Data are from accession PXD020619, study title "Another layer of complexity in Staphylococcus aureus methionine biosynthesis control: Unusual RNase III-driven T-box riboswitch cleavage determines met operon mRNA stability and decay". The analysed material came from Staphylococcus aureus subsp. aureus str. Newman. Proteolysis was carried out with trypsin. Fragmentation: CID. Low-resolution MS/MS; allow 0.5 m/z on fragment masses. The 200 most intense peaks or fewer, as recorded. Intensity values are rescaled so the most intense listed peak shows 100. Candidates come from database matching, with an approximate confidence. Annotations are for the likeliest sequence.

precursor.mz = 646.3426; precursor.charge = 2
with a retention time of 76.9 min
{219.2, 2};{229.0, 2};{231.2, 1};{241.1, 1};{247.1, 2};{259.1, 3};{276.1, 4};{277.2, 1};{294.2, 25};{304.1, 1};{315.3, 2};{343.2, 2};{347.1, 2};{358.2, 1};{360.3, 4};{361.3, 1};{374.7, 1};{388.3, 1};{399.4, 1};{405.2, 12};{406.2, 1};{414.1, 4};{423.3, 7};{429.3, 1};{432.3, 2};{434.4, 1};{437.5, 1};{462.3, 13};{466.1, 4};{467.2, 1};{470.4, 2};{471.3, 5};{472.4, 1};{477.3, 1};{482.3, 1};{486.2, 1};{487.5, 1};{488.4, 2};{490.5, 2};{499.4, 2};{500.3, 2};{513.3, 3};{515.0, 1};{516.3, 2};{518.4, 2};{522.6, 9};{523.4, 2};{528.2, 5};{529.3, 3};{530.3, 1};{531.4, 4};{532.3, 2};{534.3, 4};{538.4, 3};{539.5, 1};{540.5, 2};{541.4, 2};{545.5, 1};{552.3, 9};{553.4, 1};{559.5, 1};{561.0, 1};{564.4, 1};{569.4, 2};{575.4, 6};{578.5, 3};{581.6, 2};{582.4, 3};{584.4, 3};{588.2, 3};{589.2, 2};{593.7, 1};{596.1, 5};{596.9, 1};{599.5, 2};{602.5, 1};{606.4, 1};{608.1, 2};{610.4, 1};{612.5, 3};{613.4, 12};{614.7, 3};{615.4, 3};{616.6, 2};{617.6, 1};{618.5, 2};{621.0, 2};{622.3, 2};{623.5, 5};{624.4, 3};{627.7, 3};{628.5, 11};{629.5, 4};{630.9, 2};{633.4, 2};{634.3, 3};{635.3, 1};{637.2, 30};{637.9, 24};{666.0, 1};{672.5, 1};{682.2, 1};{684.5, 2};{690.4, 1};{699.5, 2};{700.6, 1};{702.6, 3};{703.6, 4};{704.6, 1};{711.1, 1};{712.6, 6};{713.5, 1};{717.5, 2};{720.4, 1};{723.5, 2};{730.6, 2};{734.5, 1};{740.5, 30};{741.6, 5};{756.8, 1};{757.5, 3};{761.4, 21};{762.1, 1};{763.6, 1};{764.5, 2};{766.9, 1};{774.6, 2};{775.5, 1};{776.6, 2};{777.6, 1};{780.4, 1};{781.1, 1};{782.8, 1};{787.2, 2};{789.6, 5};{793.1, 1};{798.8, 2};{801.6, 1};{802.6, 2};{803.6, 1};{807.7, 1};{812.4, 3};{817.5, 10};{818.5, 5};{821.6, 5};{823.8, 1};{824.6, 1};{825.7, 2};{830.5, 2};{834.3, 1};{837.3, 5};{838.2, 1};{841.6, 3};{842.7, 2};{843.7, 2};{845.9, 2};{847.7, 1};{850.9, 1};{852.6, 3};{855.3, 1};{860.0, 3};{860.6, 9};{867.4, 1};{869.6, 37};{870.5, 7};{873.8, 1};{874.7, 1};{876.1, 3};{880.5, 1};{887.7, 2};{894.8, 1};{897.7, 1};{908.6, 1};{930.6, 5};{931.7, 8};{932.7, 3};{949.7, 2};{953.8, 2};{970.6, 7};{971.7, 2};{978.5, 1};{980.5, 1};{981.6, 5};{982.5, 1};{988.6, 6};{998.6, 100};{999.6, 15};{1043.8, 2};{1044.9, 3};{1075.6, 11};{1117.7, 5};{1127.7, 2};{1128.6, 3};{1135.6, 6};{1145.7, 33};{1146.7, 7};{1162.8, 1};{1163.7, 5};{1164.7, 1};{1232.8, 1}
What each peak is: y2 at 294.2 | y3 at 423.3 | y4 at 552.3 | y7 at 821.6 | b3 at 471.3 | b6 at 740.5 | b7 at 869.6 | b8 at 998.6 | b9 at 1145.7 | y3-H2O at 405.2 | y4-H2O at 534.3 | y5-H2O at 633.4 | y8-H2O at 931.7 | b6-NH3 at 723.5 | b8-NH3 at 981.6 | b9-NH3 at 1128.6 | a5 at 613.4 | a6 at 712.6 | a7 at 841.6 | a8 at 970.6 | prec-H2O++ at 637.2 | y3-H2O isotope at 406.2 | b3 isotope at 472.4 | y4 isotope at 553.4 | b6 isotope at 741.6 | b7 isotope at 870.5 | y8-H2O isotope at 932.7 | b8-NH3 isotope at 982.5 | b8 isotope at 999.6 | b9 isotope at 1146.7
Best match: RWQGLVEEFK
ID confidence: 99%
Formula: C60H90N16O16; Theoretical neutral mass: 1290.6721 Da; Mass error: -1.1 ppm; Intensity explained: 46%; Bonds covered: 5 of 9; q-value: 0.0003; Source protein: Threonine synthase (thrC, A0A0H3KG89); Protein's organism: Staphylococcus aureus